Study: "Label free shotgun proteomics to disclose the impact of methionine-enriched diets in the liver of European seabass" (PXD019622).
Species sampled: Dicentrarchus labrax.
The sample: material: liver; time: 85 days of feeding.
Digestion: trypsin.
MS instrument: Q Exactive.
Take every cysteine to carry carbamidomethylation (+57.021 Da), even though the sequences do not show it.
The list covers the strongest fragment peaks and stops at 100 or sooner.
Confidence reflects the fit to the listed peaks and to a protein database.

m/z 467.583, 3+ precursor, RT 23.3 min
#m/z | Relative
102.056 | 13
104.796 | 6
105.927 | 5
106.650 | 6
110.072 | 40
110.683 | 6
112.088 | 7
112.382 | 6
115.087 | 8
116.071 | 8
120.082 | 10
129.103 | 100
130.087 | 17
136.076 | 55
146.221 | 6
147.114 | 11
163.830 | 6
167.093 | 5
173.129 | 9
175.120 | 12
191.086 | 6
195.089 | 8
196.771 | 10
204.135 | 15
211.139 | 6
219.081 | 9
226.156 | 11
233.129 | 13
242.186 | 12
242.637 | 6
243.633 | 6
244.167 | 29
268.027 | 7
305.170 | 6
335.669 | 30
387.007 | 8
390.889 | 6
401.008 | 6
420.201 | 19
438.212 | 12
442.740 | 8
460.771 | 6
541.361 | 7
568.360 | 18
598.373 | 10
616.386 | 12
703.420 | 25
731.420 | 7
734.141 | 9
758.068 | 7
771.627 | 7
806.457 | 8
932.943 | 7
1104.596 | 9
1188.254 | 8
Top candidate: HGKDPYSMLKPK [99%]
PTMs: none
Matched intensity: 49%
Backbone bonds with an ion: 6 of 11
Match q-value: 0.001
Source protein: Cytochrome c oxidase subunit 5B, mitochondrial (LOC127376010, A0A8P4GI33)
Position in protein: 63-74
Protein's organism: Dicentrarchus labrax
Measured neutral mass: 1399.727 Da
Residues whose order the peaks leave open: H1-G2, K3-D4, P5-Y6, M8-K10
Identified fragments: 147.11: y1 +K, 244.17: y2 +P, 616.39: y5 +MLK, 703.42: y6 +S, 195.09: b2 +HG, 438.21: b4 +KD, 129.10: y1-H2O, 130.09: y1-NH3, 226.16: y2-H2O, 305.17: b3-H2O, 420.20: b4-H2O, 167.09: a2, 110.07: imm H, 136.08: imm Y